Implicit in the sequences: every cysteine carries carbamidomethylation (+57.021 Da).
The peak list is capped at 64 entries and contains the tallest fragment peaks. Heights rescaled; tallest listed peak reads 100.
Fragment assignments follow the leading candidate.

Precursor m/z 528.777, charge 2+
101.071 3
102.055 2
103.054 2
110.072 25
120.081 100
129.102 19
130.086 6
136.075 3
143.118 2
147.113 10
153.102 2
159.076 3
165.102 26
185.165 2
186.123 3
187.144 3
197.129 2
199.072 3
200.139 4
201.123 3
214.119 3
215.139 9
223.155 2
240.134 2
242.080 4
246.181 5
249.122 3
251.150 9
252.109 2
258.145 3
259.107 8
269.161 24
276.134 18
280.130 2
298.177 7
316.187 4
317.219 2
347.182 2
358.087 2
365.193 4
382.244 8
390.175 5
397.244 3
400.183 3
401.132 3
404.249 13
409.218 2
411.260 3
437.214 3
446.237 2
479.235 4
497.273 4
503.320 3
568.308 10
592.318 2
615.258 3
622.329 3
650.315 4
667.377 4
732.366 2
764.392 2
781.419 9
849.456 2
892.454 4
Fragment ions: y2 +HL at 269.161 | y3 +L at 382.244 | y4 +D at 497.273 | y5 +A at 568.308 | y6 +V at 667.377 | y7 +N at 781.419 | b2 +FQ at 276.134 | b3 +N at 390.175 | y2-H2O at 251.150 | y4-H2O²⁺ at 240.134 | y7-NH3 at 764.392 | y8-NH3 at 892.454 | y8-H2O²⁺ at 446.237 | b2-NH3 at 259.107 | int. NV-CO at 186.123 | int. NV at 214.119 | int. NVAD at 400.183 | int. ADLH at 437.214 | immonium Q at 101.071 | immonium H at 110.072 | immonium F at 120.081
Possible peptides:
1. FQNVADLHL (0.99)
Modified residues: none
Theoretical neutral mass: 1055.5400 Da
Organism: Homo sapiens

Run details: Taxonomy: Homo sapiens. Experimental condition: material: ejaculated spermatozoa. For these spectra the fragmentation method was HCD.